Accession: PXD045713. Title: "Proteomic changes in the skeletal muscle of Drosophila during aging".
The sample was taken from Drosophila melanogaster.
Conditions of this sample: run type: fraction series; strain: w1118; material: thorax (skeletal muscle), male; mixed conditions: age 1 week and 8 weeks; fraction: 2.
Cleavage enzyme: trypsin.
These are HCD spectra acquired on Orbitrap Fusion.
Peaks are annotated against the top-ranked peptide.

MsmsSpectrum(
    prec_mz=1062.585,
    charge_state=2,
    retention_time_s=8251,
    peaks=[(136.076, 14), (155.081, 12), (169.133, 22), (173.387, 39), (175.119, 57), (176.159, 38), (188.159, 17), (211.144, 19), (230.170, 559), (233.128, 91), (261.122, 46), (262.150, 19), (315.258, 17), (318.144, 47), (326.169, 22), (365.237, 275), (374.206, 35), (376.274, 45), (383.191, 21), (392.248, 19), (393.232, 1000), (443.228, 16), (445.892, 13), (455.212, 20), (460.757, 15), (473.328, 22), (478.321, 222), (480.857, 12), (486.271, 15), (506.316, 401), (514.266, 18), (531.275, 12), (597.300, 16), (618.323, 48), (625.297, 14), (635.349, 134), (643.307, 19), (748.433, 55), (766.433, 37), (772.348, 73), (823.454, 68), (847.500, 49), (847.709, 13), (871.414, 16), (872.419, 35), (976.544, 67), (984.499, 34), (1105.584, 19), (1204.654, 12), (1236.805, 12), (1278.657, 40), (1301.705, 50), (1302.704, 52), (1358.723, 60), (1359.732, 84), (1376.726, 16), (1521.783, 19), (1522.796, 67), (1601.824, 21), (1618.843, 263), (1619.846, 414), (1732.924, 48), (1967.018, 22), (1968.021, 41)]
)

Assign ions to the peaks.
136.076: imm. Y
155.081: int GP
175.119: y1
211.144: int IP
230.170: intact tag
233.128: int PY-CO
261.122: int PY
262.150: y2
318.144: int PYG
326.169: int PVE
365.237: a1
374.206: int IPY
383.191: int GPVE
393.232: b1
455.212: int PVEE
478.321: a2
506.316: b2
514.266: int PYGPV
618.323: y5-NH3
635.349: y5
643.307: int PYGPVE
748.433: y6
766.433: b4
823.454: b5
847.500: y7
976.544: y8
1105.584: y9
1204.654: y10
1301.705: y11
1302.704: y11 isotope
1358.723: y12
1359.732: y12 isotope
1376.726: b10
1521.783: y13
1601.824: y14-NH3
1618.843: y14
1619.846: y14 isotope

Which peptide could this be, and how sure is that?
#1 [+229.1629]-YIPYGPVEEVLPYLSR (prob. 99%)

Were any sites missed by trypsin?
No, none.

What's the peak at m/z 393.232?
m/z 393.232 is b1: the first residue (Y), charge 1+.

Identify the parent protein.
Proline dehydrogenase 1, mitochondrial (slgA, Q04499), residues 623 to 638.